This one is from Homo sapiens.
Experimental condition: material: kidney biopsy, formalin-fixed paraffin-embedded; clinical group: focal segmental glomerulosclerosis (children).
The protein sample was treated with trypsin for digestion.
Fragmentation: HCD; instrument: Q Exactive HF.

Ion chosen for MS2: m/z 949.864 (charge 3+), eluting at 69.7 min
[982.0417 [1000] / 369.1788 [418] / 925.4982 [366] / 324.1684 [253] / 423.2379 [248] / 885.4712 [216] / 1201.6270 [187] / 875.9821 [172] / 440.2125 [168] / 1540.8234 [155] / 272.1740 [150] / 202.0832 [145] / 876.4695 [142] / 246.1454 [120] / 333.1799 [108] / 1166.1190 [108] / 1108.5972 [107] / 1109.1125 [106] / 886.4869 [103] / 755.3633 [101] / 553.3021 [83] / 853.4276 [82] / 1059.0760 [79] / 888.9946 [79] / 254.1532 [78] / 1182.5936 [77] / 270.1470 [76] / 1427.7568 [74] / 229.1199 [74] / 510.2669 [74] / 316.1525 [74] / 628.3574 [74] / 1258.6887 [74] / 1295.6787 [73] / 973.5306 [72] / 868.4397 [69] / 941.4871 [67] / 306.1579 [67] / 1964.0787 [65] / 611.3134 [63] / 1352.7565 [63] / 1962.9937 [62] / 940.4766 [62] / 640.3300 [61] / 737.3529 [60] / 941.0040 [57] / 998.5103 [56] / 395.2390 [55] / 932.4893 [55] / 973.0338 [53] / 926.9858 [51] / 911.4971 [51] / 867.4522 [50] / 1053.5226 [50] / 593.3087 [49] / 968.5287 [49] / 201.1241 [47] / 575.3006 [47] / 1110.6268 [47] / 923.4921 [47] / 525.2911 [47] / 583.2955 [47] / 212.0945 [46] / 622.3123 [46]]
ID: VSHVSTGGGASLELLEGK[+28.0313]VLPGVDALSNI (good, 85%); else none of these (speculative, 15%)
Modifications: dimethylation on K18
Monoisotopic mass: 2846.5389 Da
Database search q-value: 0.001
Protein match: Phosphoglycerate kinase 1 (PGK1, P00558)
Taxon: Homo sapiens
Measured neutral mass: 2846.570 Da
Interpreted peaks:
201.12  int. SL
202.08  int. SN
229.12  y2-NH3
246.15  y2
306.16  b6^2
316.15  y3-NH3
324.17  b3
333.18  y3
369.18  int. PGVD
395.24  a4
423.24  b4
440.21  int. PGVDA
510.27  b5
553.30  int. PGVDAL
593.31  b6-H2O
611.31  b6
853.43  b10
867.45  y9-H2O
868.44  y9-NH3
875.98  b18^2
885.47  y9
888.99  y17-H2O^2
925.50  b19^2
973.03  b20-H2O^2
973.53  b20-NH3^2
982.04  b20^2
1053.52  b12
1059.08  b22^2
1108.60  b23^2
1110.63  y23-NH3^2
1166.12  b24^2
1182.59  b13
1201.63  b25^2
1295.68  b14